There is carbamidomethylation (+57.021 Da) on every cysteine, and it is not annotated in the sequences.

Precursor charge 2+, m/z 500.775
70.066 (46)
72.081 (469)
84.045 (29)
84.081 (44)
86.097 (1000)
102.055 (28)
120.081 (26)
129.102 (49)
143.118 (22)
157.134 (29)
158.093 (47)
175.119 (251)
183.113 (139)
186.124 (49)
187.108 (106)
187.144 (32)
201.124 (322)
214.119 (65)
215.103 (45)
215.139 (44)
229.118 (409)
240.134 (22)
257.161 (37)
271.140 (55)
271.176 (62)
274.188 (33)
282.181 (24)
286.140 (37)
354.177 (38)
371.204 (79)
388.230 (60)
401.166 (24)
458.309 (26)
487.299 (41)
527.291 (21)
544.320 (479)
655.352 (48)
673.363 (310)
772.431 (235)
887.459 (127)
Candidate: IDVEGVNVR (very strong, 99%)
Mods: none
Calculated mass: 999.5349 Da
Explained intensity: 88%
From protein: Translation initiation factor IF-2 (infB, P65133)
Residues: 529-537
Precursor neutral mass: 999.535 Da
Residues whose order the peaks leave open: none
Peak annotations:
70.066 (46) ?
72.081 (469) immonium V
84.045 (29) immonium E-H2O
84.081 (44) ?
86.097 (1000) immonium L/I
102.055 (28) immonium E
120.081 (26) ?
129.102 (49) ?
143.118 (22) ?
157.134 (29) ?
158.093 (47) y1-NH3
175.119 (251) y1
183.113 (139) ?
186.124 (49) internal VN-CO
187.108 (106) internal DV-CO
187.144 (32) ?
201.124 (322) a2
214.119 (65) internal VN
215.103 (45) internal DV
215.139 (44) ?
229.118 (409) b2
240.134 (22) ?
257.161 (37) y2-NH3
271.140 (55) internal GVN
271.176 (62) ?
274.188 (33) y2
282.181 (24) ?
286.140 (37) internal VEG
354.177 (38) ?
371.204 (79) y3-NH3
388.230 (60) y3
401.166 (24) internal DVEG
458.309 (26) ?
487.299 (41) y4
527.291 (21) y5-NH3
544.320 (479) y5
655.352 (48) y6-H2O
673.363 (310) y6
772.431 (235) y7
887.459 (127) y8

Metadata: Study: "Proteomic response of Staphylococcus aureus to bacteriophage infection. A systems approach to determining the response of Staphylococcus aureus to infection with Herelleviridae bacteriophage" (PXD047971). Source organism: Staphylococcus aureus. The sample: strain: SA191REV (sequence type 239); material: cells; medium: LB. Digest: trypsin. MS used: Q Exactive HF.